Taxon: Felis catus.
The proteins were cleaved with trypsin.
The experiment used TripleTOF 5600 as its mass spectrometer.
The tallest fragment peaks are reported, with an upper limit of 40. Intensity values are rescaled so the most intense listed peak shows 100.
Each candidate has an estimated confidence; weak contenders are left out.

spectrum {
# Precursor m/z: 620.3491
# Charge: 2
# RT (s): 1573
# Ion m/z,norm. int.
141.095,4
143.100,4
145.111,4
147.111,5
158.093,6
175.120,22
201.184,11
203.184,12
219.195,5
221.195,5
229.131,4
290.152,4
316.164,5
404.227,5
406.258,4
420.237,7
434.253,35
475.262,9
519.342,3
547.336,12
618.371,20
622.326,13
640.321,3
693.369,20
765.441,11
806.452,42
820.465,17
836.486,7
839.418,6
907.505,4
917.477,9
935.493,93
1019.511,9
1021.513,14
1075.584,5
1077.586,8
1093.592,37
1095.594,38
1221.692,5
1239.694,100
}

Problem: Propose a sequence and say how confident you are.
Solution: [iTRAQ8plex]-DGYAQILR (0.95)

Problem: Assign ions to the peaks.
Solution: 1239.694 is parent | 935.493 is b6-17 | 175.120 is y1 | 820.465 is y7 | 420.237 is b1 | 839.418 is b5 | 158.093 is y1-17 | 640.321 is b3

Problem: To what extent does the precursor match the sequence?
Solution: theoretical_mz=620.3536; error=-7.2 ppm.

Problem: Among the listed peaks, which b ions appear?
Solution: b1, b3 and b5.

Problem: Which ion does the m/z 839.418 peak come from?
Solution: It is b5 at m/z 839.418: the first 5 residues (DGYAQ), charge 1+.